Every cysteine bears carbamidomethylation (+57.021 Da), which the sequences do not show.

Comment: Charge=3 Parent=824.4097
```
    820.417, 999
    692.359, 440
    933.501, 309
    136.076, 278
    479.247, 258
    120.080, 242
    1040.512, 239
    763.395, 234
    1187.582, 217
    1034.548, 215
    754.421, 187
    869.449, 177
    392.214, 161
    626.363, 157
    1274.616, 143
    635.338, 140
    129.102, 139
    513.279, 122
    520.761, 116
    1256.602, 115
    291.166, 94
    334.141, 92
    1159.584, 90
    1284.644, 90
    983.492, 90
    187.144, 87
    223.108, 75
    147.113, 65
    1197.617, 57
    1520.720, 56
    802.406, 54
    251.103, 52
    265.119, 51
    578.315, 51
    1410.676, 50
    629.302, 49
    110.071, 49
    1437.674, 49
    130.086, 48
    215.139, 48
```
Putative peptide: LRNEIQDNGFSYTLGAGGVSTGSK
Estimated probability: 0.99
Other contenders: none
Modified residues: none; Elemental formula: C105H167N31O38; Share of listed intensity explained: 97%; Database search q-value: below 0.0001; Measured neutral mass: 2470.207 Da; Residues the ladder does not order: L1-E4, G22-S23
Assignments: 147.11 (y1); 291.17 (y3); 392.21 (y4); 479.25 (y5); 578.32 (y6); 635.34 (y7); 692.36 (y8); 763.40 (y9); 820.42 (y10); 933.50 (y11); 1034.55 (y12); 1197.62 (y13); 1284.64 (y14); 513.28 (b4); 626.36 (b5); 754.42 (b6); 869.45 (b7); 983.49 (b8); 1040.51 (b9); 520.76 (b9^2); 1187.58 (b10); 1274.62 (b11); 1437.67 (b12); 129.10 (y1-H2O); 130.09 (y1-NH3); 802.41 (y10-H2O); 1256.60 (b11-H2O); 629.30 (b11-NH3^2); 1520.72 (b13-H2O); 1159.58 (a10); 187.14 (internal-TL-CO); 215.14 (internal-TL); 223.11 (internal-SY-CO); 251.10 (internal-SY); 265.12 (internal-YT); 120.08 (F immonium); 136.08 (Y immonium)

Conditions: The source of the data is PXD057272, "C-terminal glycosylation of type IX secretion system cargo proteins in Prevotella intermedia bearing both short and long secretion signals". The material is from Prevotella intermedia ATCC 25611 = DSM 20706. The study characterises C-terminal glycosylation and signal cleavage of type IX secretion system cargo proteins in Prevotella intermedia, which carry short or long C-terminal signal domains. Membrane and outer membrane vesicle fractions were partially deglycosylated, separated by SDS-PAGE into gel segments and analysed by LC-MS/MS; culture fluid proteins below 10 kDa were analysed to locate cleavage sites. Sample conditions: strain: ATCC 25611; medium: brain-heart infusion and tryptic soy broth with hemin, vitamin K and cysteine; time: 24 h growth. Protease for the digest: trypsin. The instrument used was Orbitrap Fusion Lumos.